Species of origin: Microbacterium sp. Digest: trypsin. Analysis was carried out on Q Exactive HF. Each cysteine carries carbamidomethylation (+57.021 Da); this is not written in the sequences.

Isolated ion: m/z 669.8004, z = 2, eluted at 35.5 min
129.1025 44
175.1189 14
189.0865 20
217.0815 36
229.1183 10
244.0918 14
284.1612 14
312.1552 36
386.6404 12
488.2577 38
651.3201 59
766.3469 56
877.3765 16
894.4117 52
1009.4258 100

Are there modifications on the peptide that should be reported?
The answer is no.

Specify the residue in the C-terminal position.
Arginine, R.

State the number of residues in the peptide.
Length: 11 residues.

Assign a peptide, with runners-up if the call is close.
DTIDQDYAQNR
Confidence in the match: 99%

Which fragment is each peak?
175.1189 is y1, 189.0865 is a2, 217.0815 is b2, 229.1183 is internal ID, 244.0918 is internal DQ, 312.1552 is b3-H2O, 488.2577 is y4, 651.3201 is y5, 766.3469 is y6, 877.3765 is y7-NH3, 894.4117 is y7, 1009.4258 is y8

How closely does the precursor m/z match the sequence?
Against the calculated m/z of 669.7997, the error is +1.1 ppm.

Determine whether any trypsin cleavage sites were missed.
Count: 0.

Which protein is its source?
DNA 3'-5' helicase (PWF71_12665, A0AAJ5SKJ6, Microbacterium maritypicum), residues 515 to 525 (shared; other genes: 2).

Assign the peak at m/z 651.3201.
You are looking at y5 at m/z 651.3201, which corresponds to the last 5 residues (YAQNR), charge 1+.